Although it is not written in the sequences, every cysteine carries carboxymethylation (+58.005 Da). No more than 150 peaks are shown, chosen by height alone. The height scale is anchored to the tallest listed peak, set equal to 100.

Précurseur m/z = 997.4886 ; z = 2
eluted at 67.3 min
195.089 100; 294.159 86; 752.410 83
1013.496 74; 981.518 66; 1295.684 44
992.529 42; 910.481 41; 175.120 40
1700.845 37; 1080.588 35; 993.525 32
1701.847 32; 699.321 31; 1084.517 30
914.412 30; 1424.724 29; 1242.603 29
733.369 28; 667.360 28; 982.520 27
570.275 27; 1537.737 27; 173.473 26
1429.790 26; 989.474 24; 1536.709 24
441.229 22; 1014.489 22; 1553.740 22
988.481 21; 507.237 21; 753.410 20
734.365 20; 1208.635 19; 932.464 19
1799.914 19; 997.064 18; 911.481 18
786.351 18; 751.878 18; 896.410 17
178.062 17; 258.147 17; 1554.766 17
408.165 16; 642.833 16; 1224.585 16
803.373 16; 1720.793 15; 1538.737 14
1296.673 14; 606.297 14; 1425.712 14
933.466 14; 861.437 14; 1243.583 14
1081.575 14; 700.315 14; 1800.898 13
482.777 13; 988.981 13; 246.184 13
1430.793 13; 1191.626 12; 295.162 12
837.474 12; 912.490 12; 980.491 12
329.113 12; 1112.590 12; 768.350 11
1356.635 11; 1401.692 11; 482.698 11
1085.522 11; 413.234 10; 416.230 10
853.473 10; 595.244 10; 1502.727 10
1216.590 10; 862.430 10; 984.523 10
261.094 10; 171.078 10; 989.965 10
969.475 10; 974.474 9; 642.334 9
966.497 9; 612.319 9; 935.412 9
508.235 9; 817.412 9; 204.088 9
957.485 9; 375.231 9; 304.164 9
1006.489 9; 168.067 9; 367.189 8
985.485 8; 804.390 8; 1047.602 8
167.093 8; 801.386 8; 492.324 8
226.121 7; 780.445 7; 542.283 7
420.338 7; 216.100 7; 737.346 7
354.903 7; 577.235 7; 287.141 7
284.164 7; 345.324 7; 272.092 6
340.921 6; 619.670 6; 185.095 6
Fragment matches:
y2 +VK: 246.184
y4 +FV: 492.324
y6 +P[Oxidation]M[Oxidation]: 752.410
y8 +GT: 910.481
y9 +A: 981.518
y10 +V: 1080.588
y11 +Q: 1208.635
y12 +S: 1295.684
y13 +E: 1424.724
y15 +FE: 1700.845
y16 +V: 1799.914
b2 +GH: 195.089
b3 +V: 294.159
b4 +F: 441.229
b5 +E: 570.275
b6 +E: 699.321
b7 +S: 786.351
b8 +Q: 914.412
b10 +VA: 1084.517
y11-NH3: 1191.626
b12-H2O: 1224.585
a2: 167.093
a4: 413.234
a5: 542.283
int SQ: 216.100
int P[Oxidation]M[Oxidation]: 261.094
int P[Oxidation]M[Oxidation]F: 408.165
int P[Oxidation]M[Oxidation]FV: 507.237
b3 isotope: 295.162
int P[Oxidation]M[Oxidation]FV isotope: 508.235
y6 isotope: 753.410
y8 isotope: 911.481
y8 2nd isotope: 912.490
y9 isotope: 982.520
b10 isotope: 1085.522
y15 isotope: 1701.847
Top hit: GHVFEESQVAGTP[Oxidation]M[Oxidation]FVVK - high
Theoretical neutral mass: 1992.9615 Da
Error: +0.6 ppm
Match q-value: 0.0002

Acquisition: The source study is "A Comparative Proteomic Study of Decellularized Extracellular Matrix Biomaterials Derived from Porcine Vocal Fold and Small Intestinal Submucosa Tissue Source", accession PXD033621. Species sampled: Sus scrofa. The proteins underwent trypsin digestion. The measurements were made on Orbitrap Fusion.